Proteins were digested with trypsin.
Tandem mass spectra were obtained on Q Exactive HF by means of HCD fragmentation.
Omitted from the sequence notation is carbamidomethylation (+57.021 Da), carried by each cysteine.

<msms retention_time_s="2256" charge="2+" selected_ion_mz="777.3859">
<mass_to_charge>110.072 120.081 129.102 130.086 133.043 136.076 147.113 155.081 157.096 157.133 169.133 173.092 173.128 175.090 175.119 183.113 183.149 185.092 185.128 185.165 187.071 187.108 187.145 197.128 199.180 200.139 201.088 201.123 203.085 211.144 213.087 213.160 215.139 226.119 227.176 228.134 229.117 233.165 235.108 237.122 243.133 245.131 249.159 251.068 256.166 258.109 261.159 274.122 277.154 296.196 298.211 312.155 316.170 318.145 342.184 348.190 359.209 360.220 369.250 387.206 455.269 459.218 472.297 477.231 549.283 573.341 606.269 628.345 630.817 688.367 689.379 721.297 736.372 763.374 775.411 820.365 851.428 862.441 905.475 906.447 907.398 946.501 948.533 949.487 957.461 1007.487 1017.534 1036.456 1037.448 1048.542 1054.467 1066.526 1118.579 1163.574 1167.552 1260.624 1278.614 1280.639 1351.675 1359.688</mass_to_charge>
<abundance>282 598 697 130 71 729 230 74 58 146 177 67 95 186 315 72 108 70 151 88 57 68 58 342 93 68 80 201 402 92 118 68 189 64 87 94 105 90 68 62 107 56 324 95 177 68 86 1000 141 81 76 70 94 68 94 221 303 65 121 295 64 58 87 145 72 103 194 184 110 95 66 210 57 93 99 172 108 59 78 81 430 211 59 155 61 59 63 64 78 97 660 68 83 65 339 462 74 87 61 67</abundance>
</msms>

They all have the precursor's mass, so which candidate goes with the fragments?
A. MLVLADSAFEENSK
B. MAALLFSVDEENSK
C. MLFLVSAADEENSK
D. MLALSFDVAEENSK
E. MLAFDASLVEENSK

B fits best.

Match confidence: 0.90
Annotated peaks:
- 120.08: imm(F)
- 129.10: y1-18
- 130.09: y1-17
- 147.11: y1
- 175.09: a2
- 203.09: b2
- 256.17: AAL internal
- 274.12: b3
- 298.21: ALL internal
- 348.19: y3
- 359.21: a4
- 369.25: AALL internal
- 387.21: b4
- 459.22: y4-18
- 477.23: y4
- 606.27: y5
- 721.30: y6
- 820.37: y7
- 907.40: y8
- 1036.46: y9-18
- 1037.45: y9-17
- 1054.47: y9
- 1167.55: y10
- 1280.64: y11
- 1351.68: y12